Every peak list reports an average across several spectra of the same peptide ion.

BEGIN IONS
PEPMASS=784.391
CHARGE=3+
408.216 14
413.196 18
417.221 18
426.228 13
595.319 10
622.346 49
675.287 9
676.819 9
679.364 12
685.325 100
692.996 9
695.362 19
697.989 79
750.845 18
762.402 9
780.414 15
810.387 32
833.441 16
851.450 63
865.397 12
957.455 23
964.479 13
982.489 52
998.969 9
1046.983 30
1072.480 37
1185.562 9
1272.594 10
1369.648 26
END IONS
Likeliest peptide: VSAPPAVGTAMPSLDFDTSVFNK
Match probability: 99%
Alternatives: none in contention
Formula: C105H163N25O34S
Calculated monoisotopic mass: 2350.1515 Da
Matched intensity: 80%
Assignments:
685.325: y12++
851.450: b10
982.489: b11
622.346: b7
1072.480: y9
810.387: y7
1369.648: y12
957.455: y8
695.362: y6
750.845: y13++
413.196: internal-PSLD
833.441: b10-H2O
780.414: b9
408.216: y3
964.479: b11-H2O
426.228: internal-PAVGT
679.364: b8
865.397: y16++
1272.594: y11
676.819: y12-NH3++
998.969: y19++
762.402: b9-H2O
675.287: internal-PSLDFD
1185.562: y10

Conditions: Material from Zea mays was analysed. Fragmentation used: CID.